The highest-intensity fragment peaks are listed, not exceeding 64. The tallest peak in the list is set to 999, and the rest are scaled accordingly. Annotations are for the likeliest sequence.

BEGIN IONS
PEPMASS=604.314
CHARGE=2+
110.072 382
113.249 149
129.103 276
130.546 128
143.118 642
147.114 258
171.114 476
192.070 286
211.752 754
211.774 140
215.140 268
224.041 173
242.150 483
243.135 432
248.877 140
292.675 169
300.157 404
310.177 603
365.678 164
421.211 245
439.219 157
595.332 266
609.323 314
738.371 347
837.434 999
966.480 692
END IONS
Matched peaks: 147.114 is y1, 310.177 is y2, 439.219 is y3, 609.323 is y5, 738.371 is y6, 837.434 is y7, 966.480 is y8, 242.150 is b3, 129.103 is y1-H2O, 421.211 is y3-H2O, 143.118 is internal-GI-CO, 171.114 is internal-GI, 215.140 is internal-IE-CO, 243.135 is internal-IE, 300.157 is internal-GIE
Matches:
1) AGIEVEGIEYK [99%]
Mods: none
Theoretical neutral mass: 1206.6132 Da
Share of listed intensity explained: 71%
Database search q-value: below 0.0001
Protein: Phenylalanine--tRNA ligase beta subunit (pheT, P17922)
Taxon: Bacillus subtilis

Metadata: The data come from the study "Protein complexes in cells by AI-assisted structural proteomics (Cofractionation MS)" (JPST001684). Taxonomy: Bacillus subtilis subsp. subtilis str. 168. The peptides come from proteins digested with trypsin. Data acquired on Q Exactive.